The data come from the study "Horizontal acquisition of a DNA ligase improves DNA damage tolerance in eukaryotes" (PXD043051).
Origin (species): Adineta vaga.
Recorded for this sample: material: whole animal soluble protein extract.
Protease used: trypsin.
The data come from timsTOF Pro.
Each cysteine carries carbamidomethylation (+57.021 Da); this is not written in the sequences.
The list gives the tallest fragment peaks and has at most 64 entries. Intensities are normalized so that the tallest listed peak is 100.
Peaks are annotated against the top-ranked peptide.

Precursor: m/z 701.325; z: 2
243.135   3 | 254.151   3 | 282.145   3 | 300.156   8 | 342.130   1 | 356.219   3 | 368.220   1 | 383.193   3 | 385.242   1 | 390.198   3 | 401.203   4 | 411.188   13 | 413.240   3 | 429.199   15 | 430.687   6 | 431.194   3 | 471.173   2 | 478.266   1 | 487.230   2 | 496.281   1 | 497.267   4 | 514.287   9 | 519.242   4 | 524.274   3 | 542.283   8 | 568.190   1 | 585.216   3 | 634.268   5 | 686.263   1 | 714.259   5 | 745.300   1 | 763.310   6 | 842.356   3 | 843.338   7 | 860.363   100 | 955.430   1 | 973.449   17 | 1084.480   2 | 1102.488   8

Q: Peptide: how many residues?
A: Peptide length = 12 residues.

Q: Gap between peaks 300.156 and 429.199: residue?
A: Observed difference: 129.043. Matching residue: glutamate (E). Residue mass: 129.043.

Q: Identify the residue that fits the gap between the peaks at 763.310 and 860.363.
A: Delta = 97.053; match: proline (P) (residue mass 97.053).

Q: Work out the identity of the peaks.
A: y3 +NEK 390.198 | y4 +E 519.242 | y5 +D 634.268 | y6 +E 763.310 | y7 +P 860.363 | y7^2+ 430.687 | y8 +L 973.449 | y8^2+ 487.230 | y9 +E 1102.488 | b3 +EGL 300.156 | b4 +E 429.199 | b5 +L 542.283 | y6-H2O 745.300 | y7-H2O 842.356 | y7-NH3 843.338 | y8-H2O 955.430 | y9-H2O 1084.480 | b3-H2O 282.145 | b4-H2O 411.188 | b5-H2O 524.274 | a4 401.203 | a5 514.287 | int(LE) 243.135 | int(PED) 342.130 | int(LEL) 356.219 | int(GLEL) 413.240 | int(PEDE) 471.173 | int(PEDEN) 585.216 | int(PEDENE) 714.259

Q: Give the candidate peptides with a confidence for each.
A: EGLELPEDENEK
Match confidence: confident